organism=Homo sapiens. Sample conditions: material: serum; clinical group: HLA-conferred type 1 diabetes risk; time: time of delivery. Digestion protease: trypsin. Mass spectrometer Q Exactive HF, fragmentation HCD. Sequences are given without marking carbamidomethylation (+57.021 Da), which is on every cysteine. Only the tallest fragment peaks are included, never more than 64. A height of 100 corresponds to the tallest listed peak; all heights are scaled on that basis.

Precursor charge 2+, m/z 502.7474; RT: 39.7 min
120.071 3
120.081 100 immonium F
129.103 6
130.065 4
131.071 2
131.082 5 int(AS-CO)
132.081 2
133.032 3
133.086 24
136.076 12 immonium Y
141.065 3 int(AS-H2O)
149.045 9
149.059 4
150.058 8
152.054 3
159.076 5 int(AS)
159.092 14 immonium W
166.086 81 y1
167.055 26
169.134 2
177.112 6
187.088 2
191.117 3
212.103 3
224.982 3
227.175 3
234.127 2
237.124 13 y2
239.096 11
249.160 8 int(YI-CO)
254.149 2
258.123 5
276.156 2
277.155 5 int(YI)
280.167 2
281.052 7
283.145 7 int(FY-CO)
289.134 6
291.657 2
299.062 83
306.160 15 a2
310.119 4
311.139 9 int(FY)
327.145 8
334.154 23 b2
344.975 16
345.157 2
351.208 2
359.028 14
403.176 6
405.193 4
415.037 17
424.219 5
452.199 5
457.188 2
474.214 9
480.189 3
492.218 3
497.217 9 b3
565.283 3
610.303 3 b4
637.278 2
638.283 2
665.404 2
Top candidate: WFYIASAF - highly likely
Mods: none
Elemental formula: C53H65N9O11
Explained intensity: 47%
Precursor neutral mass: 1003.480 Da
Peptide ends: one end was not made by the enzyme